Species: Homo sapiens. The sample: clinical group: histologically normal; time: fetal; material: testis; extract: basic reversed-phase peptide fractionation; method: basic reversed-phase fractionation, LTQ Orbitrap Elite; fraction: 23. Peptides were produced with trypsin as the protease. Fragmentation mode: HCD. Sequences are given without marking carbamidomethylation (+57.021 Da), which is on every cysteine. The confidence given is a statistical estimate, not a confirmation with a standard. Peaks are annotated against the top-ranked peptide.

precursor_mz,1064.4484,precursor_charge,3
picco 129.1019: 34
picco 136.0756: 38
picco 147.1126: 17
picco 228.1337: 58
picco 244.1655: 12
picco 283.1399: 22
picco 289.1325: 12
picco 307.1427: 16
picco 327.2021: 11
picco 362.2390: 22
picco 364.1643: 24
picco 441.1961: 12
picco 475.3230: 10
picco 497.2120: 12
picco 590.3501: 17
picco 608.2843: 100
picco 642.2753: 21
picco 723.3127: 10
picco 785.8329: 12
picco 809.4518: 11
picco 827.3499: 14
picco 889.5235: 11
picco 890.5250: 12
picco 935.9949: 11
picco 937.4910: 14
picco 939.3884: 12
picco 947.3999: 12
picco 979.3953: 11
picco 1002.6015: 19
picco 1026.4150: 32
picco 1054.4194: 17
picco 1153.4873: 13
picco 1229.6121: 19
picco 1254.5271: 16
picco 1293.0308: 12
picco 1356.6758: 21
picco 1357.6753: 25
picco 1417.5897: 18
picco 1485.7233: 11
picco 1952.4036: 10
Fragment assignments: 147.11 = y1; 307.14 = y2; 364.16 = y3; 608.28 = y5; 723.31 = y6; 1026.42 = y9; 1254.53 = y11; 1417.59 = y12; 228.13 = b2; 327.20 = b3; 939.39 = b8; 1054.42 = b9; 1153.49 = b10; 785.83 = b13^2; 129.10 = y1-18; 289.13 = y2-18; 136.08 = imm. Y
Sequence: LNVEGEHCDVCKEGFYDLSSEDPFGCK
Posterior probability: 99%
Calculated mass: 3190.3318 Da; Share of listed intensity explained: 56%; Protein: Laminin subunit beta-1 (LAMB1, P07942); Protein positions: 430-456; Protein's organism: Homo sapiens; Residues the ladder does not order: L1-N2, E4-C8, C11-E13, G14-F15, D17-L18, S19-E21, P23-F24